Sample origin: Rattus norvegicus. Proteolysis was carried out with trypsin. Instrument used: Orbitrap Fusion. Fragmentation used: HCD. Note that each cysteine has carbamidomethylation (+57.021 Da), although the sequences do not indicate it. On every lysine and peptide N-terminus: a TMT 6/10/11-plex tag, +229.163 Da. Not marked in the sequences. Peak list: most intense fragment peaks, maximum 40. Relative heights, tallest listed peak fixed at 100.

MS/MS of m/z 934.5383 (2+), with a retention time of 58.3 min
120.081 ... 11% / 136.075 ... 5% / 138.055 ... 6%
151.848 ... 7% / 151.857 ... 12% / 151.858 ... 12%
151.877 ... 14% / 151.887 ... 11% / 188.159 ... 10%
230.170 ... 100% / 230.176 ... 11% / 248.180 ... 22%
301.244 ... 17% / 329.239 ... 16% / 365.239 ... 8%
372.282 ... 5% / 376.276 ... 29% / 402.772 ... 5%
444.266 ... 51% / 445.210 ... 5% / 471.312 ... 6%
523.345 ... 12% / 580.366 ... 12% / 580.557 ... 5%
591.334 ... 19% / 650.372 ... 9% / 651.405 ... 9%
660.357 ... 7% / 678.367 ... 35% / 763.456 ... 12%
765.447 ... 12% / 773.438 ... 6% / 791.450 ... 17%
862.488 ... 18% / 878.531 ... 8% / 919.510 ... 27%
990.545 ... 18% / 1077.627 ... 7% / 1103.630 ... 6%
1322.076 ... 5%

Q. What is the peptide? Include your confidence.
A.
1. VDFSLAGALNAGFK 99%

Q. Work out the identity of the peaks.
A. imm. F (120.081); intact tag (230.170); a1 (301.244); b1 (329.239); y1 (376.276); b2 (444.266); y2 (523.345); y3 (580.366); b3 (591.334); a4 (650.372); y4 (651.405); b4-H2O (660.357); b4 (678.367); a5 (763.456); y5 (765.447); b5-H2O (773.438); b5 (791.450); b6 (862.488); y6 (878.531); b7 (919.510); b8 (990.545); y9 (1077.627); b9 (1103.630)

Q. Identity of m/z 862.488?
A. mz=862.488; ion=b6; description=the first 6 residues (VDFSLA), charge 1+

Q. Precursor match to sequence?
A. Calculated m/z 934.5377 implies an error of +0.6 ppm.